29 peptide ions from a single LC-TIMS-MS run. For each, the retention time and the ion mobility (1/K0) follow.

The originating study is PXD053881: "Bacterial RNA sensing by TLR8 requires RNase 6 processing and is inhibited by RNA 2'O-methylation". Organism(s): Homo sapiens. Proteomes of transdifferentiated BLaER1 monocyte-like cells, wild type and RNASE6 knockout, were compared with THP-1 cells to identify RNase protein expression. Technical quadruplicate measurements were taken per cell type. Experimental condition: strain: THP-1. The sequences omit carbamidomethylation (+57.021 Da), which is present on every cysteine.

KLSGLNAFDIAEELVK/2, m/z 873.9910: 85.4 min, 1/K0 1.129
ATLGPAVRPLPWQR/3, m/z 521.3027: 56.9 min, 1/K0 0.813
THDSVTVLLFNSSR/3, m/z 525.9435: 58.6 min, 1/K0 0.838
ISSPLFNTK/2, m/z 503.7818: 41.3 min, 1/K0 0.818
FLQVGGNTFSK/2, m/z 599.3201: 46.0 min, 1/K0 0.914
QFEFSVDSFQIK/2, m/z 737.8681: 79.9 min, 1/K0 0.997
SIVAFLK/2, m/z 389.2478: 56.9 min, 1/K0 0.745
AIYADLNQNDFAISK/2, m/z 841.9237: 65.9 min, 1/K0 1.071
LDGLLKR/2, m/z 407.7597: 35.1 min, 1/K0 0.752
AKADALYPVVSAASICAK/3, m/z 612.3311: 57.9 min, 1/K0 0.931
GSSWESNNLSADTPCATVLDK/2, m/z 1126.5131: 63.5 min, 1/K0 1.251
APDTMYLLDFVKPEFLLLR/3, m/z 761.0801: 94.4 min, 1/K0 0.922
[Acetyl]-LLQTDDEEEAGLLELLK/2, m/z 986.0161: 93.2 min, 1/K0 1.157
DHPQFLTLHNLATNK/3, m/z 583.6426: 49.0 min, 1/K0 0.857
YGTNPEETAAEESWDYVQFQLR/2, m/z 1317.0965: 85.6 min, 1/K0 1.305
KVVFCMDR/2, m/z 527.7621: 22.2 min, 1/K0 0.864
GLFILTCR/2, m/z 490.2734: 64.8 min, 1/K0 0.837
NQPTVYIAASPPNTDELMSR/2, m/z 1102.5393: 67.6 min, 1/K0 1.214
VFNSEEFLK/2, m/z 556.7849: 52.6 min, 1/K0 0.893
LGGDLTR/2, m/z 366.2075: 14.1 min, 1/K0 0.732
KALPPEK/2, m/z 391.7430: 4.2 min, 1/K0 0.732
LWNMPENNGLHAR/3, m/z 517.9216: 42.3 min, 1/K0 0.824
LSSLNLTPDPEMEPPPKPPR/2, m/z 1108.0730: 60.1 min, 1/K0 1.253
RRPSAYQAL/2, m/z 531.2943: 11.0 min, 1/K0 0.855
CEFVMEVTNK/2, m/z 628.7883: 43.8 min, 1/K0 0.918
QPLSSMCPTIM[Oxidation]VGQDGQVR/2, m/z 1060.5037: 59.9 min, 1/K0 1.187
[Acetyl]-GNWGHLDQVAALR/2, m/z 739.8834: 61.5 min, 1/K0 1.007
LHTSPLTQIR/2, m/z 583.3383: 23.5 min, 1/K0 0.895
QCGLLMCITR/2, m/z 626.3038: 58.3 min, 1/K0 0.930